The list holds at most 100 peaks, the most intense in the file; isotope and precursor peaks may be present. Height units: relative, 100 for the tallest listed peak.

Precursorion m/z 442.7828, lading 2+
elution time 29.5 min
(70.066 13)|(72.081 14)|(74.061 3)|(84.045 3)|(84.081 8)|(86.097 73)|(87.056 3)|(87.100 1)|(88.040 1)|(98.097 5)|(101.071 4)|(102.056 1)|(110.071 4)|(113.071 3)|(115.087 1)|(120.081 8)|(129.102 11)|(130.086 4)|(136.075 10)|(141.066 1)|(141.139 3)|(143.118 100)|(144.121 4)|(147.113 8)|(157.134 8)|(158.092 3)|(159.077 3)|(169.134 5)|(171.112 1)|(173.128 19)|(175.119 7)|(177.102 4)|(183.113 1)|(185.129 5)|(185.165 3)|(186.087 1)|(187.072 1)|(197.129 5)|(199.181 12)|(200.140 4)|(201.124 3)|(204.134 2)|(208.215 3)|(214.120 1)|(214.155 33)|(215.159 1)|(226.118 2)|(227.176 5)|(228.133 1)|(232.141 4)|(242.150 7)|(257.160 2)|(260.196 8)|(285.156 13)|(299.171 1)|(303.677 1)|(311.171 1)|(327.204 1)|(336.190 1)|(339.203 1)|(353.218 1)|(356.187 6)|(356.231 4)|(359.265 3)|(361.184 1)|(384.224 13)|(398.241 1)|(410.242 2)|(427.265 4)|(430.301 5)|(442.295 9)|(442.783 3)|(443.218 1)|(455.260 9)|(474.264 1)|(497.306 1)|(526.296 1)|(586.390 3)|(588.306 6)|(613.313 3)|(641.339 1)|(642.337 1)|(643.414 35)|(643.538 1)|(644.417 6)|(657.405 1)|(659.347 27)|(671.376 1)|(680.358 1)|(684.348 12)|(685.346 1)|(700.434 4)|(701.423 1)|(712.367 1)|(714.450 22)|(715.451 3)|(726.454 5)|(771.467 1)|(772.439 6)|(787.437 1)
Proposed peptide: (+57.02)-LAGGVAVIK
Estimated confidence: 75%
Lower-ranked matches: something else, probability 25%
Peak annotations: imm. V (72.081), imm. K-NH3 (84.081), imm. L/I (86.097), imm. L/I isotope (87.100), y1-H2O+ (129.102), y1-NH3+ (130.086), a1+ (143.118), a1+ isotope (144.121), y1+ (147.113), b1+ (171.112), internal-AGG (186.087), internal-GGV (214.120), a2+ (214.155), a2+ isotope (215.159), internal-GVA (228.133), b2+ (242.150), y2+ (260.196), internal-AGGV (285.156), b3+ (299.171), internal-GVAV (327.204), b4+ (356.187), y3+ (359.265), a5+ (427.265), y4+ (430.301), parent++ (442.783), b5+ (455.260), b6+ (526.296), y6+ (586.390), y7+ (643.414), y7+ isotope (644.417), y8+ (714.450), y8+ isotope (715.451)

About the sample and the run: Taxon: Burkholderia sp. H5.7(2011). Cleavage enzyme: trypsin. Source instrument: Q Exactive.